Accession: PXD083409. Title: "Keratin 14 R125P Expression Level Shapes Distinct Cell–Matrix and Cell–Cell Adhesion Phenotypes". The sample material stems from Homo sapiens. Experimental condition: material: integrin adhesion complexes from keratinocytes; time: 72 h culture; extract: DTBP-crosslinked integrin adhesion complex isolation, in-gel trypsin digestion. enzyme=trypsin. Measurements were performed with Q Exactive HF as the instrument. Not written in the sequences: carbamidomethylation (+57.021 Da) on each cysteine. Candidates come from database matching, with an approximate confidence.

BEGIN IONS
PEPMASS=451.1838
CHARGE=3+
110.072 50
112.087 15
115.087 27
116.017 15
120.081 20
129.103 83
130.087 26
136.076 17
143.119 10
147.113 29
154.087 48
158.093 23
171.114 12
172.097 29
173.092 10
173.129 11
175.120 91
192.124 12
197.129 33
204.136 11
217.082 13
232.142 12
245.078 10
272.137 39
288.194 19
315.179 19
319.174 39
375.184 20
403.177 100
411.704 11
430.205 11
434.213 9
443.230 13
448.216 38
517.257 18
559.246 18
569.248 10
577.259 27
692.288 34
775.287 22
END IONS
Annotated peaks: imm R-NH3 (112.09) | y1-NH3 (158.09) | y1 (175.12) | internal ES (217.08) | y2 (232.14) | internal DE (245.08) | b2 (272.14) | y3 (319.17) | a3 (375.18) | b3 (403.18) | y4-H2O (430.21) | y4 (448.22) | y5-H2O (559.25) | y5 (577.26) | y6 (692.29) | b6 (775.29)
Best hit: RDMPCDEESGR (very high)
Modified residues: only the fixed ones
Molecular formula: C50H82N18O22S2
Calculated mass: 1350.5292 Da
Explained intensity: 49%
Measured neutral mass: 1350.530 Da